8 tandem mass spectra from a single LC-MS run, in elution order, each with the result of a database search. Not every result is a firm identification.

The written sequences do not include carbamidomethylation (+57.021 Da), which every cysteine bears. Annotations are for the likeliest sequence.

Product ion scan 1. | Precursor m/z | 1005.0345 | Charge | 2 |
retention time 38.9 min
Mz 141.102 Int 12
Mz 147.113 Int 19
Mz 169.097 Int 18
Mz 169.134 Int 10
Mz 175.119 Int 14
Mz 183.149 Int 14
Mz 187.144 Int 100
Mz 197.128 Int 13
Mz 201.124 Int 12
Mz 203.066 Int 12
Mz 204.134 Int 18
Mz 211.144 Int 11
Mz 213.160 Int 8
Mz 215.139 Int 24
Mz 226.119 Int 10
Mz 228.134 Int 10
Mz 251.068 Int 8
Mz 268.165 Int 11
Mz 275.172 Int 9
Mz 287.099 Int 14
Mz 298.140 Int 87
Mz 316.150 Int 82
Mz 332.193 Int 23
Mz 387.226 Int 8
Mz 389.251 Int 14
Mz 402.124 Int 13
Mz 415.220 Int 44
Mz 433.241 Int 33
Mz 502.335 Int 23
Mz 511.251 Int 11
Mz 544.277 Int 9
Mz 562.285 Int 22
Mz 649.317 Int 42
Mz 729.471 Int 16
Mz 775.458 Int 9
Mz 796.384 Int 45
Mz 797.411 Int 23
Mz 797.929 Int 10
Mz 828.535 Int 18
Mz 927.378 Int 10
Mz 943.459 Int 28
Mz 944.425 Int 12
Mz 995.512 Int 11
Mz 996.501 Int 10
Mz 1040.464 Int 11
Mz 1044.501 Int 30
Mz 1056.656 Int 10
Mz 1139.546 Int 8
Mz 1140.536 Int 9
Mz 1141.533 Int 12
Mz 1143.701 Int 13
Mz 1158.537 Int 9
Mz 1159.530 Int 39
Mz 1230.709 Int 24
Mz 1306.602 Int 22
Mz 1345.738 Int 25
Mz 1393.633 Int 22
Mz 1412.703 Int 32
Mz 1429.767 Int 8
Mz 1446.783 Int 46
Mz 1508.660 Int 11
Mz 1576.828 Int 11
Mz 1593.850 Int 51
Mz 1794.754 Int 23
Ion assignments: 147.113 y1 +K, 389.251 y3 +NK, 502.335 y4 +L, 729.471 y6 +NI, 828.535 y7 +V, 1230.709 y11, 1345.738 y12 +D, 1446.783 y13 +T, 1593.850 y14 +F, 203.066 b2 +DS, 316.150 b3 +L, 415.220 b4 +V, 562.285 b5 +F, 1429.767 y13-NH3, 1576.828 y14-NH3, 298.140 b3-H2O, 544.277 b5-H2O, 387.226 a4, 201.124 int SL, 213.160 int LV, 228.134 int NI
What it could be:
- DSLVFTDSSLDVNILNKK at M+1 (99%)
Order not fixed by the main ion series: D1-S2, S8-D11, N13-I14, N16-K17

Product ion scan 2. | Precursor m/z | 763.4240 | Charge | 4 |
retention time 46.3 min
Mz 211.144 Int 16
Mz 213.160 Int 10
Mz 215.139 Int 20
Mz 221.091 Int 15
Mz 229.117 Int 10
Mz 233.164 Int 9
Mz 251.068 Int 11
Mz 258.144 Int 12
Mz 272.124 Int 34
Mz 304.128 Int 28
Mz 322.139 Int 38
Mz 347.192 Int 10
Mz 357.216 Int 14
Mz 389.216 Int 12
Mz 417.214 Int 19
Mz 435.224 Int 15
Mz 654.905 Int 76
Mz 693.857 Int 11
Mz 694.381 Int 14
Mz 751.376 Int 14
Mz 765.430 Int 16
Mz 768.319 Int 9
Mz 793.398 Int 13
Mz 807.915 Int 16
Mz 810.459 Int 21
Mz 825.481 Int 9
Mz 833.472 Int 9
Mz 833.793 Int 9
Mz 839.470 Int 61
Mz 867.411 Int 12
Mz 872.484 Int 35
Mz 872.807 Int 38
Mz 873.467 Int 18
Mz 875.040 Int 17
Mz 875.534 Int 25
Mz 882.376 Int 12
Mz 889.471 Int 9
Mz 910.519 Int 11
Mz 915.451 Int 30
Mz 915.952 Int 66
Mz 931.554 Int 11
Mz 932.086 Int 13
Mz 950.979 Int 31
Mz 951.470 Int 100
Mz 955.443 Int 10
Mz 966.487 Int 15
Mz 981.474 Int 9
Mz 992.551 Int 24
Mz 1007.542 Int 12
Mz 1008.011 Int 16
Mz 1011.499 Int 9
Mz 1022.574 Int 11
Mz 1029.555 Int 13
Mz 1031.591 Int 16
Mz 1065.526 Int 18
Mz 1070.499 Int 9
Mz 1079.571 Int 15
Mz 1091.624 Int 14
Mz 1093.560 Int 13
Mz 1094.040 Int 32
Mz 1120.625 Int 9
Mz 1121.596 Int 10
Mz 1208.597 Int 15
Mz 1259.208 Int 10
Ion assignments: 347.192 y3 +AEK, 654.905 y13²⁺, 875.040 y17²⁺, 810.459 y24³⁺, 839.470 y25³⁺ +S, 872.484 y26³⁺ +V, 221.091 b2 +GY, 322.139 b3 +T, 435.224 b4 +L, 258.144 y2-H2O, 1022.574 y11-NH3, 304.128 b3-H2O, 417.214 b4-H2O, 875.534 y17²⁺ 13C
What it could be:
- GYTLVSGGSDNHLVLLDLRPLAIGGALAEK at M+1 (85%)
- something unlisted (15%)
Order not fixed by the main ion series: G1-Y2, G7-L13, V14-D17, L18-L27, A28-K30

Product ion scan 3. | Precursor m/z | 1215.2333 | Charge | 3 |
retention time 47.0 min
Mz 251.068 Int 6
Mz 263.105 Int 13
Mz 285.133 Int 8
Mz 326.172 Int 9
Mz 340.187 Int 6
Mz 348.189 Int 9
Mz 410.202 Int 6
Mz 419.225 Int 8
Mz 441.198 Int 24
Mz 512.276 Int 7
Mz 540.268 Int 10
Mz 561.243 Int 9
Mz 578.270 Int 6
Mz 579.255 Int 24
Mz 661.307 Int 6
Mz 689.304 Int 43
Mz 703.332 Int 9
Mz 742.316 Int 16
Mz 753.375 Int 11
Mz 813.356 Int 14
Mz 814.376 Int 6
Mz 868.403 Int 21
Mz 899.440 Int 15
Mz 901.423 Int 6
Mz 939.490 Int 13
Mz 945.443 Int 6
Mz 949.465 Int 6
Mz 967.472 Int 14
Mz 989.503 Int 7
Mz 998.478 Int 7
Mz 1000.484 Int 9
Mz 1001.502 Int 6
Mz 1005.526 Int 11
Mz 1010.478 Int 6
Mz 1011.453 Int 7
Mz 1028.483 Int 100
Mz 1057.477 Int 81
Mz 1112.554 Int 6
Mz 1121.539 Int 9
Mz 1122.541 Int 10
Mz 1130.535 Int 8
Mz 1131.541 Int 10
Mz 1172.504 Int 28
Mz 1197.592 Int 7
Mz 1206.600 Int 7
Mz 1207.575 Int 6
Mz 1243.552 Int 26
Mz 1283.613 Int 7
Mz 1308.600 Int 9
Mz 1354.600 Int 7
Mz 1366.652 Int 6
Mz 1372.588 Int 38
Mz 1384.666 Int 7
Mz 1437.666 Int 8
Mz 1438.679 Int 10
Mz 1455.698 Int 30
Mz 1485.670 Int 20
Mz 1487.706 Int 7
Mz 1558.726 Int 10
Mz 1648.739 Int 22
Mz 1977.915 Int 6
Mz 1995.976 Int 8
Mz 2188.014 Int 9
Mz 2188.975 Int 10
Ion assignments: 348.189 y3 +SNK, 419.225 y4 +A, 579.255 y5 +C, 742.316 y6 +Y, 813.356 y7 +A, 1057.477 y9 +PF, 1172.504 y10 +D, 1243.552 y11 +A, 1372.588 y12 +E, 1485.670 y13 +I, 1648.739 y14 +Y, 2188.014 y19, 285.133 b2 +HF, 561.243 b4 +EF, 689.304 b5 +Q, 899.440 b7 +PL, 1028.483 b8 +E, 1283.613 b11 +PGT, 1384.666 b12 +T, 1455.698 b13 +A, 1010.478 b8-H2O, 1011.453 b8-NH3, 1366.652 b12-H2O, 1437.666 b13-H2O, 1438.679 b13-NH3, 1977.915 b18-NH3, 661.307 a5, 1000.484 a8, 326.172 int PID, 340.187 int PLE, 441.198 int PIDD, 540.268 int PIDDV, 703.332 int PIDDVY
What it could be:
- HFEFQPLEPGTTAPIDDVYIEADPFAYCASNK at M+1 (99%)
Order not fixed by the main ion series: H1-F2, E3-F4, P6-L7, P9-T11, P14-V18, P24-F25, S30-K32

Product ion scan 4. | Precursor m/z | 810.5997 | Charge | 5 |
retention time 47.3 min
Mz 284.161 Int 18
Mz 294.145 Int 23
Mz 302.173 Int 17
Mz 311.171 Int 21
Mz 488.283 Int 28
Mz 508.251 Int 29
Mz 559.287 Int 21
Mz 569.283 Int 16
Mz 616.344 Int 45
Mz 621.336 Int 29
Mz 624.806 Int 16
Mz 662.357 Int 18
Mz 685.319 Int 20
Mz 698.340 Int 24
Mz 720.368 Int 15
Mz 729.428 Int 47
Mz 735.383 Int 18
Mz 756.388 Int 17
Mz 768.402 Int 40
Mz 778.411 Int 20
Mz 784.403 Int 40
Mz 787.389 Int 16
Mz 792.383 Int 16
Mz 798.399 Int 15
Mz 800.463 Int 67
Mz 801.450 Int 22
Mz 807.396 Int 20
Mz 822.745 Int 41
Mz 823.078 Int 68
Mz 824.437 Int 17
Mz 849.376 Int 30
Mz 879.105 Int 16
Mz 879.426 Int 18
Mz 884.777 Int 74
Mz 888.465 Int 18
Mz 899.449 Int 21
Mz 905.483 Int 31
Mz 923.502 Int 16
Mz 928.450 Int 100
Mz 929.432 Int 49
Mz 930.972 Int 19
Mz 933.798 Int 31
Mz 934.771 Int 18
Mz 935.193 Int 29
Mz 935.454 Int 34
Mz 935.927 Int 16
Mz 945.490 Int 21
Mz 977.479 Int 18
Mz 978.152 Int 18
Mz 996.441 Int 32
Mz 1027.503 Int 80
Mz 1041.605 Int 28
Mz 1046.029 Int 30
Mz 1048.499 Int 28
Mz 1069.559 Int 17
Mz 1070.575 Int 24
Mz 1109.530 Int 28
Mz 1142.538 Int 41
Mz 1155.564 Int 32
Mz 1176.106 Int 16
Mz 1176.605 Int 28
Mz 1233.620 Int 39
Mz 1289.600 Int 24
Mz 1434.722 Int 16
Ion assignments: 508.251 y4, 621.336 y5 +L, 768.402 y6 +F, 1027.503 y8 +VC, 1155.564 y9 +Q, 1046.029 y17²⁺, 735.383 y18³⁺ +I, 1176.106 y19²⁺ +F, 784.403 y19³⁺, 1233.620 y20²⁺ +D, 822.745 y20³⁺, 884.777 y21³⁺ +W, 933.798 y22³⁺ +F, 977.479 y23³⁺ +M, 787.389 y32⁵⁺, 311.171 b3 +NPV, 662.357 b6 +THL, 905.483 b8 +KD, 559.287 b10²⁺ +PD, 624.806 b11²⁺ +M, 698.340 b12²⁺ +F, 569.283 y9-H2O²⁺, 294.145 b3-NH3, 888.465 b8-NH3, 823.078 y20³⁺ 13C, 1176.605 y19²⁺ 13C
What it could be:
- NPVTHLKDPDMFWDFITLRPETTHQVCFLFADR at M+2 (99%)
Order not fixed by the main ion series: P2-V3, T4-L6, K7-D8, P9-D10, T17-H24, V26-C27, F30-R33

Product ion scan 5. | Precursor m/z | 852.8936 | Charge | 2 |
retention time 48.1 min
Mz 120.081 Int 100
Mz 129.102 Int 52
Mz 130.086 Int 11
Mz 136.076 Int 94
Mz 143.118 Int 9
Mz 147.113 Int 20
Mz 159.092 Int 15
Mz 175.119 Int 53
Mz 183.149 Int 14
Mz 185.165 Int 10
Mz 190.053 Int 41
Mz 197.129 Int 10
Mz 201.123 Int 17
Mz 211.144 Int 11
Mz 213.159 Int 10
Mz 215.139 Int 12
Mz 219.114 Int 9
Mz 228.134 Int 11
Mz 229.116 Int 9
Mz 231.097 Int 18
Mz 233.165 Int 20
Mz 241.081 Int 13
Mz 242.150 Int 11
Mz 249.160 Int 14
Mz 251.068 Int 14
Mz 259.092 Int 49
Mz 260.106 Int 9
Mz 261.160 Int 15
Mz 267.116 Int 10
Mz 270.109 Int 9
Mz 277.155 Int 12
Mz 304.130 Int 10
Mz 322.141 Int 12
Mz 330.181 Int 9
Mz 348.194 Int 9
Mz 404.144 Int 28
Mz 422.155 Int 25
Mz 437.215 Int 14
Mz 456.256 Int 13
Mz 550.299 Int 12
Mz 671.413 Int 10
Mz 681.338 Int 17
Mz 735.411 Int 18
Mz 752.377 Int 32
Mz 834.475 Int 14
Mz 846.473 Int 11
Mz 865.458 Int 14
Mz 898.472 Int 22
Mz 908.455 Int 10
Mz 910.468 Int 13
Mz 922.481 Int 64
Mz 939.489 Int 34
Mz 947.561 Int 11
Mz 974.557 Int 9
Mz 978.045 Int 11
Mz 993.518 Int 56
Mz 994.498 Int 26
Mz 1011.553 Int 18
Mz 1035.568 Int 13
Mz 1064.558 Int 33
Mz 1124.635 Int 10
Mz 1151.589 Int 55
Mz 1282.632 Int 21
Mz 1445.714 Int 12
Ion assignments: 175.119 y1 +R, 437.215 y3 +FD, 550.299 y4 +L, 681.338 y5 +M, 752.377 y6 +A, 865.458 y7 +L, 922.481 y8 +G, 993.518 y9 +A, 1064.558 y10 +A, 1151.589 y11 +S, 1282.632 y12 +M, 259.092 b2 +EE, 422.155 b3 +Y, 241.081 b2-H2O, 404.144 b3-H2O, 231.097 a2, 233.165 int LF-CO, 242.150 int AGL, 261.160 int LF, 120.081 Imm-F, 136.076 Imm-Y
What it could be:
- EEYMSAAGLAMLFDR at M+1 (85%)
- EEYMSAAGIAMLFDR at M+1 (15%)
Order not fixed by the main ion series: F13-D14

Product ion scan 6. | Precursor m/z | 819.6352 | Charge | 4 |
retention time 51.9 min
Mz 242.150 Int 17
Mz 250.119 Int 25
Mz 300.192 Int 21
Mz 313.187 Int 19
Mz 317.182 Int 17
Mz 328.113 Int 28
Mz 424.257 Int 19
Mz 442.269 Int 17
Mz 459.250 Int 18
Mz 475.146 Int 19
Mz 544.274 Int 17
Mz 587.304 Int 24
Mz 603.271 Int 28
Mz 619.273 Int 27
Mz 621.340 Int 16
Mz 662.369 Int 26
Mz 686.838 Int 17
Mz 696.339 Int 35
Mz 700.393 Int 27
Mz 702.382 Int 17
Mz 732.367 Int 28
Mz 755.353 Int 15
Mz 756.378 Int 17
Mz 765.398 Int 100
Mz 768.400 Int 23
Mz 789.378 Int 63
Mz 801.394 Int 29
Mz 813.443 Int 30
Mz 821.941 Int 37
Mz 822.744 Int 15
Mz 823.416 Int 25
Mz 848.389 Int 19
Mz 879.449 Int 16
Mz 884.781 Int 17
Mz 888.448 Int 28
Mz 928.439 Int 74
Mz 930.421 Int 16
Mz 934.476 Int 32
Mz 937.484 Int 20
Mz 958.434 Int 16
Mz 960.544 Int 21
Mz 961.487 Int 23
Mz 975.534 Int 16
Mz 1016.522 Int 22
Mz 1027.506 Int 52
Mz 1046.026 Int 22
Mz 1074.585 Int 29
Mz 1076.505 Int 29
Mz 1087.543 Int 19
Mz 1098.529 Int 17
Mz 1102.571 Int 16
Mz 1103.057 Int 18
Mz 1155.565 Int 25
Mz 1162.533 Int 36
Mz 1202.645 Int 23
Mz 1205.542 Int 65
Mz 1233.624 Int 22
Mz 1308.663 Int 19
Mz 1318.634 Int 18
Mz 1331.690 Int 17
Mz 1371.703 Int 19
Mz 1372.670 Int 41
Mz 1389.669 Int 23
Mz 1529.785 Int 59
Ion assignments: 621.340 y5, 768.400 y6 +F, 928.439 y7 +C, 1027.506 y8 +V, 1155.565 y9 +Q, 1046.026 y17²⁺, 1102.571 y18²⁺ +I, 1233.624 y20²⁺ +DF, 822.744 y20³⁺, 884.781 y21³⁺ +W, 328.113 b3 +DPD, 475.146 b4 +M(+15.99)
What it could be:
- DPDM(+15.99)FWDFITLRPETTHQVCFLFADR at M+2 (85%)
- something unlisted (15%)
Order not fixed by the main ion series: D1-D3, D7-F8, T10-H17, L22-R26

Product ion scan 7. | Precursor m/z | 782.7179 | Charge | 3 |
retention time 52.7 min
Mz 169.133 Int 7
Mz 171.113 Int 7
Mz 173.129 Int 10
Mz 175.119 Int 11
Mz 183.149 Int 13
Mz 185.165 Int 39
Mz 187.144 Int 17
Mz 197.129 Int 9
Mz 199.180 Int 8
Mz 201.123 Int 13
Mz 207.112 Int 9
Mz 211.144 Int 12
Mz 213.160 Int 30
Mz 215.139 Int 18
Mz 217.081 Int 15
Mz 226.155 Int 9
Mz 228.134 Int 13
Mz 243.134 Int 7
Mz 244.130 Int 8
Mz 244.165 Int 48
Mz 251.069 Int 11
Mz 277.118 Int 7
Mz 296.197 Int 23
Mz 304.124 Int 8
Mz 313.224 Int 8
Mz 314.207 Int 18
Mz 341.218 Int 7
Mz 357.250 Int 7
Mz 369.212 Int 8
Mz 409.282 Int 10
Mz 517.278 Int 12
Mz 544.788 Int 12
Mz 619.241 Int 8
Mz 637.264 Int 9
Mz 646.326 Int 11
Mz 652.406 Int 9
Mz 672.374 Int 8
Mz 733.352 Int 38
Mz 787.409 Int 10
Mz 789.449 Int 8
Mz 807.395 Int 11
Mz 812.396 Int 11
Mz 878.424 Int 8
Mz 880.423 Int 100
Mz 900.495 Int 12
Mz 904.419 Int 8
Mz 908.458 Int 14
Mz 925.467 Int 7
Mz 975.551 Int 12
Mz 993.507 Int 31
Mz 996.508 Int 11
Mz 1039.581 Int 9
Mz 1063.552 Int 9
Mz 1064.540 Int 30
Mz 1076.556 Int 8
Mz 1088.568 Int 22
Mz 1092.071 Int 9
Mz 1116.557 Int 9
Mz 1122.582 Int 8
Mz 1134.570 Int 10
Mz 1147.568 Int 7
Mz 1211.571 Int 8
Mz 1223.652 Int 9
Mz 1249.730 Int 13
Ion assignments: 244.165 y2 +PK, 357.250 y3 +L, 517.278 y4 +C, 646.326 y5 +E, 733.352 y6 +S, 880.423 y7 +F, 993.507 y8 +I, 1064.540 y9 +A, 1211.571 y10 +M(+15.99), 213.160 b2 +VL, 314.207 b3 +T, 1134.570 b11, 226.155 y2-H2O, 296.197 b3-H2O, 409.282 b4-H2O, 652.406 b7-H2O, 1116.557 b11-H2O, 185.165 a2, 183.149 int LP-CO, 187.144 int LT-CO, 197.129 int LT-H2O, 211.144 int LP, 215.139 int LT, 217.081 int SE, 244.130 int TAA
What it could be:
- VLTITAAYDDAM(+15.99)AIFSECLPK at M+1 (99%)
Order not fixed by the main ion series: V1-L2, I4-A11, P20-K21

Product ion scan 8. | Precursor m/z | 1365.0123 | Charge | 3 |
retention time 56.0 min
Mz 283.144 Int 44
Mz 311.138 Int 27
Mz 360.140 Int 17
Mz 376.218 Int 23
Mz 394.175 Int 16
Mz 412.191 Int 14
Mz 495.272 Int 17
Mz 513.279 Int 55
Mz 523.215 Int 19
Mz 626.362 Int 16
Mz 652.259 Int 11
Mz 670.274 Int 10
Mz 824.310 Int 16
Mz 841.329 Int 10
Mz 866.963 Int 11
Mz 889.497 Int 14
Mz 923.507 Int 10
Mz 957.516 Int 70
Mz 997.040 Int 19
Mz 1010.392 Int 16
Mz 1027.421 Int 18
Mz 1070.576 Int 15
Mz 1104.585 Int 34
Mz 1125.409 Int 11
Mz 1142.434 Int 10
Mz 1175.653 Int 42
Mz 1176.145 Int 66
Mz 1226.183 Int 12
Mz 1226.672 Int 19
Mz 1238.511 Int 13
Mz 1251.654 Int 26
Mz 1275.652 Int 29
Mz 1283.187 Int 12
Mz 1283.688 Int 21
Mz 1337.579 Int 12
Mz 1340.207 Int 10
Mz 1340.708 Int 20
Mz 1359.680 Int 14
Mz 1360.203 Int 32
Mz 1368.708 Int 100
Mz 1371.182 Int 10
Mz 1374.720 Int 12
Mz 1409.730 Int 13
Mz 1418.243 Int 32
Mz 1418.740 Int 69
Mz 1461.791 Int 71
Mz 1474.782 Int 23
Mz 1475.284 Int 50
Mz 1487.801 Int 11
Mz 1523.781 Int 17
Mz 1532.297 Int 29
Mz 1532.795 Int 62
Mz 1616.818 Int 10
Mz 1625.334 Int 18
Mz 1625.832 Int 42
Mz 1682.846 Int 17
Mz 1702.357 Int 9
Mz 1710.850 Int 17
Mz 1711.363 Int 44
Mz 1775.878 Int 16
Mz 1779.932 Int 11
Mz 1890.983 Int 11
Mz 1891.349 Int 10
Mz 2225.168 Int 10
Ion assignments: 376.218 y3 +TQK, 513.279 y4 +H, 626.362 y5 +I, 957.516 y8 +PSF, 1104.585 y9 +F, 1251.654 y10 +F, 1461.791 y12 +PI, 866.963 y14²⁺ +RD, 923.507 y15²⁺ +I, 997.040 y16²⁺ +F, 1070.576 y17²⁺ +F, 1175.653 y19²⁺ +PI, 1226.183 y20²⁺ +T, 1283.187 y21²⁺ +N, 1340.708 y22²⁺ +N(+0.98), 1418.740 y24²⁺ +VG, 1475.284 y25²⁺ +L, 1532.795 y26²⁺ +D, 1625.832 y27²⁺ +W, 1682.846 y28²⁺ +N, 1711.363 y29²⁺ +G, 1775.878 y30²⁺ +E, 311.138 b2 +FY, 412.191 b3 +T, 670.274 b5 +EE, 841.329 b7 +GN, 1027.421 b8 +W, 1142.434 b9 +D, 495.272 y4-H2O, 1360.203 y23-H2O²⁺, 1409.730 y24-H2O²⁺, 1523.781 y26-H2O²⁺, 1616.818 y27-H2O²⁺, 1702.357 y29-H2O²⁺, 394.175 b3-H2O, 523.215 b4-H2O, 652.259 b5-H2O, 824.310 b7-NH3, 1010.392 b8-NH3, 1125.409 b9-NH3, 1238.511 b10-NH3, 1337.579 b11-NH3, 283.144 a2, 360.140 int TEE, 1176.145 y19²⁺ 13C, 1283.688 y21²⁺ 13C
What it could be:
- FYTEEGNWDLVGN(+0.98)NTPIFFIRDPIFFPSFIHTQK at M+2 (65%)
- FYTEEGNWDLVGNN(+0.98)TPIFFIRDPIFFPSFIHTQK at M+2 (25%)
- something unlisted (10%)

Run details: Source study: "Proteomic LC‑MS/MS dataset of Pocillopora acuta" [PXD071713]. The analysed material came from Pocillopora acuta. The study asks which coral proteins change at the onset of metamorphosis, from swimming planula to the metamorphosis-committed settler (stage 4). Pools of larvae from distinct brooding Pocillopora acuta parent colonies were sampled at both stages to consider maternal carry-over effects. The sample: material: whole larvae (pool of 10); time: stage 4 settler. The digesting enzyme was trypsin. Spectra from Q Exactive HF, fragmentation method HCD.